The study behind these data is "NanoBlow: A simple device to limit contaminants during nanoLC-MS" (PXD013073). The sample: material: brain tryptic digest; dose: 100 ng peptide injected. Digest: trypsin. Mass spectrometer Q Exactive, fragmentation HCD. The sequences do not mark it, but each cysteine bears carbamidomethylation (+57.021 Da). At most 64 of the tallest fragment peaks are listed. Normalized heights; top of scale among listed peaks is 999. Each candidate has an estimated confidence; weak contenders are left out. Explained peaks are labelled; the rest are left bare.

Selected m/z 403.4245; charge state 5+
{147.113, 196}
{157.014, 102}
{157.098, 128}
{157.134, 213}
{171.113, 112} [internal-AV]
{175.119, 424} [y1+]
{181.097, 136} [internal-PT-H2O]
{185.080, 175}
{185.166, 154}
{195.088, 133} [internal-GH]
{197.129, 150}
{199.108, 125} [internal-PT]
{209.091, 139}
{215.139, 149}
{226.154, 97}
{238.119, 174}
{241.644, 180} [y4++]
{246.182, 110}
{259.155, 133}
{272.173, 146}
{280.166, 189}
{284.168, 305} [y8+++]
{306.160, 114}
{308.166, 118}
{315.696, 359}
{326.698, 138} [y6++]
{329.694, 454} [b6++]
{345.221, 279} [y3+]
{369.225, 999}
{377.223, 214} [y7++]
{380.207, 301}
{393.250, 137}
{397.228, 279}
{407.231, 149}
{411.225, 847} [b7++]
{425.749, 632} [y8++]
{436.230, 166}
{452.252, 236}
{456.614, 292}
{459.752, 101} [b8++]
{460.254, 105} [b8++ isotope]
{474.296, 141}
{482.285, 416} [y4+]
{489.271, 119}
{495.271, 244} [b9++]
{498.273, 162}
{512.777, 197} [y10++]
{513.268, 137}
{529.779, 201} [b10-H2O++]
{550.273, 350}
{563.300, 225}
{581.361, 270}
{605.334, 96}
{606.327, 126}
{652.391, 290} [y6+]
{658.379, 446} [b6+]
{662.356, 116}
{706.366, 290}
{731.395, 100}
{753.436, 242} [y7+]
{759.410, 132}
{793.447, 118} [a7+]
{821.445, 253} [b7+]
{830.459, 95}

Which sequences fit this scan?
1. PIRPGHYPASSPTAVHAVR	0.99

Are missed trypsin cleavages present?
Zero missed sites.

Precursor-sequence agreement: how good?
Calculated m/z 403.4214 implies an error of +7.8 ppm.